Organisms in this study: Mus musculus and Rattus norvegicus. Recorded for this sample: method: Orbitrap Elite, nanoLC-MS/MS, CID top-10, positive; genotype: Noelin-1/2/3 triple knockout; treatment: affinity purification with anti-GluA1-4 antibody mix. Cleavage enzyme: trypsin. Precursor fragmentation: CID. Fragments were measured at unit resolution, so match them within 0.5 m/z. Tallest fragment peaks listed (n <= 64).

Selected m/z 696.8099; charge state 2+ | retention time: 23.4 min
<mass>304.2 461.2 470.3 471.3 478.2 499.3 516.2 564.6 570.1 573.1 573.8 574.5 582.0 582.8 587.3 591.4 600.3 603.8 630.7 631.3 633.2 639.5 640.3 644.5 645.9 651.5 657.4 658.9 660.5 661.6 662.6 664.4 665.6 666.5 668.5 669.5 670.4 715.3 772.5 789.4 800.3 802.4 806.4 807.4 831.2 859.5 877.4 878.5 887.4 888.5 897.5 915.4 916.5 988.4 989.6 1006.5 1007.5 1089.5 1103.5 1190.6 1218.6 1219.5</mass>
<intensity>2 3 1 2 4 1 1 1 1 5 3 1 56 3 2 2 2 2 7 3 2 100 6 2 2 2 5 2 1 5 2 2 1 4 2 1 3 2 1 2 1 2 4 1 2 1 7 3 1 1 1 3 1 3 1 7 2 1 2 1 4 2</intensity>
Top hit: DDREAQSIC(pam)ER (confidence 0.90)
Modified residues: propionamide on C9
Formula: C53H89N19O23S
Error: -3.4 ppm
Bond coverage: 9 of 10
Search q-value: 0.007
Order not fixed by the main ion series: C9-E10
Fragment matches:
461.2 → y3-NH3
478.2 → y3
582.0 → y9^2
591.4 → y4
639.5 → y10^2
715.3 → b6
789.4 → y6-NH3
806.4 → y6
807.4 → y6+i
877.4 → y7
878.5 → y7+i
915.4 → b8
916.5 → b8+i
988.4 → y8-H2O
989.6 → y8-H2O+i
1006.5 → y8
1007.5 → y8+i
1218.6 → b10
1219.5 → b10+i